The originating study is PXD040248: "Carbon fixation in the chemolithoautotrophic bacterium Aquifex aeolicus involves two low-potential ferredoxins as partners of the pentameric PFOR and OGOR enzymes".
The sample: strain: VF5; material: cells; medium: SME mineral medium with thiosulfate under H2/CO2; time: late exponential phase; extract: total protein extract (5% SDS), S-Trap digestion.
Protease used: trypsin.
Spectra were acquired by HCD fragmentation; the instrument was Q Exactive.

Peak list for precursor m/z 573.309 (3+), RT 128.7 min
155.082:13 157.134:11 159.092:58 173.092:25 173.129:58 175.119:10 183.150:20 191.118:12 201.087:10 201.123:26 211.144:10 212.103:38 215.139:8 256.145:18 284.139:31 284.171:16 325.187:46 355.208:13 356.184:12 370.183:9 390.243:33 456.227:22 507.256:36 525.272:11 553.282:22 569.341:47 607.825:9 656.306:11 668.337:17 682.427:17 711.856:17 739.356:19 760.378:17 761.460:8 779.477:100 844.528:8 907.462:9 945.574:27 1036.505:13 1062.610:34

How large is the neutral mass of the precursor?
1716.905 Da, which is the difference m/z − 1.00728 multiplied by 3.

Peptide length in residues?
Residue count: 15.

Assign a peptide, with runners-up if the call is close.
EAPNLMPWPITIAHK [confident, 99%]

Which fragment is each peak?
immonium W 159.09
a2 173.09
int PI-CO 183.15
b2 201.09
int PI 211.14
int PN 212.10
int IT 215.14
int PW-CO 256.15
int PW 284.14
y2 284.17
int PNL 325.19
y3 355.21
y7^2 390.24
int PNLM 456.23
b5-H2O 507.26
b5 525.27
int PNLMP 553.28
y5 569.34
b6 656.31
y6 682.43
int PNLMPW 739.36
y7-H2O 761.46
y7 779.48
b9 1036.51
y9 1062.61

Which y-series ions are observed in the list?
y2, y3, y5, y6, y7 and y9.

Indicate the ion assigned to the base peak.
m/z 779.477 is labelled y7, which refers to the last 7 residues (PITIAHK), charge 1+.

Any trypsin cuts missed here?
Zero missed sites.